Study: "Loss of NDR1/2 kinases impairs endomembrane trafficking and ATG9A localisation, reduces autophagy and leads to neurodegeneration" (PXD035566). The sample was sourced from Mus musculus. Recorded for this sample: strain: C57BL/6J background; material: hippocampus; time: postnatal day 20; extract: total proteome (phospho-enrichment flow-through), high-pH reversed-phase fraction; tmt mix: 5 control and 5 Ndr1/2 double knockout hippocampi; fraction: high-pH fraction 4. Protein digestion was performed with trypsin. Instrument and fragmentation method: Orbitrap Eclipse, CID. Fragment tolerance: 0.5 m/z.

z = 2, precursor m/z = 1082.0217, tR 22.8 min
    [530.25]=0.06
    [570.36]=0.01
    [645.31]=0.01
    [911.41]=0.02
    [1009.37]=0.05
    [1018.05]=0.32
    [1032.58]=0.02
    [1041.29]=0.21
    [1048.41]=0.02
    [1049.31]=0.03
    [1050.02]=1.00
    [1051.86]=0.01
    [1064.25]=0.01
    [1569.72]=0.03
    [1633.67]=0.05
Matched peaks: y4 (530.25); y5 (645.31); y7 (911.41); b3 (570.36); b11 (1633.67)
Best match: [TMT6plex]-QLVM[Oxidation]NHM[Oxidation]HHEDQQVR
Chance of being right: 0.90
Other possibilities: none in contention
Modifications: a TMT 6/10/11-plex tag on the N-terminus, oxidation on M4 and oxidation on M7
Elemental formula: C86[13C]4H144N29[15N]O28S2
Monoisotopic mass: 2162.0312 Da
Mass error: -1.1 ppm
Bonds covered: 4 of 14
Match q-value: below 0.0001
Source protein: V-type proton ATPase subunit H (Atp6v1h, Q8BVE3)
Residues: 435-449
Order not fixed by the main ion series: Q1-V3, M4-H8, H9-E10, Q12-R15